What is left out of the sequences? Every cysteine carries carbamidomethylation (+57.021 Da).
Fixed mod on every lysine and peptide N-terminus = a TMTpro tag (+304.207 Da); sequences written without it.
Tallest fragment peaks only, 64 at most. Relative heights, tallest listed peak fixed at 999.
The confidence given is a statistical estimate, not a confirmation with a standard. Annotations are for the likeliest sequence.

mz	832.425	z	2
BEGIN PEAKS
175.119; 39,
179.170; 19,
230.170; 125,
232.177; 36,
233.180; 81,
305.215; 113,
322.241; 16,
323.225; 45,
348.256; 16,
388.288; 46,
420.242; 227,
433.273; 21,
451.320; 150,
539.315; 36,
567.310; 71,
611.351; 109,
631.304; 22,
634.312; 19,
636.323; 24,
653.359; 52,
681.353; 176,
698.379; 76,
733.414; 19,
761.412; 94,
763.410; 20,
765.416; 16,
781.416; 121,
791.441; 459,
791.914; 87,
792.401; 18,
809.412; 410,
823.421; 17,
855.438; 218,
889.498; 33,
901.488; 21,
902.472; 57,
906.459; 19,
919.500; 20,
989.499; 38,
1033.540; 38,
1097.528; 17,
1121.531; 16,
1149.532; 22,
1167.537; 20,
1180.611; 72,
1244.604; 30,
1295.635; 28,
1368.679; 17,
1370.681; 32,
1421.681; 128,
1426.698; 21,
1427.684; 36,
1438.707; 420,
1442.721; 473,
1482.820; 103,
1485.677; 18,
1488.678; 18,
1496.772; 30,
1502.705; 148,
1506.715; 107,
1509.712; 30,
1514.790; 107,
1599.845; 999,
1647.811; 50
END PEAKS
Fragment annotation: [(305.215, "tag ion"), (420.242, "b1"), (451.320, "y1"), (539.315, "a2"), (567.310, "b2"), (611.351, "y2"), (653.359, "a3"), (681.353, "b3"), (781.416, "a4"), (791.441, "y4-64"), (809.412, "b4"), (823.421, "prec-18^2"), (855.438, "y4"), (906.459, "b5"), (919.500, "y5-64"), (989.499, "b6-64"), (1033.540, "y6-64"), (1149.532, "b7-64"), (1180.611, "y7-64"), (1244.604, "y7")]
Best match: N[Deamidated]FNQPM[Oxidation]CK [98%]
PTMs: deamidation on N1 and oxidation on M6
Theoretical neutral mass: 1662.8355 Da
Matched intensity: 39%
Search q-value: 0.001
Protein's organism: Python bivittatus
Observed mass: 1662.835 Da

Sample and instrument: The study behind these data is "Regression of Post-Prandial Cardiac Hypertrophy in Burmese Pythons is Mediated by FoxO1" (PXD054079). Biological source: Python bivittatus. Recorded for this sample: material: heart ventricle tissue; mixed: pooled feeding timepoints (TMT multiplex). Proteolysis: trypsin. MS instrument: Q Exactive HF-X. Multiply charged fragments may be listed at their singly charged m/z, since the data were charge-deconvoluted.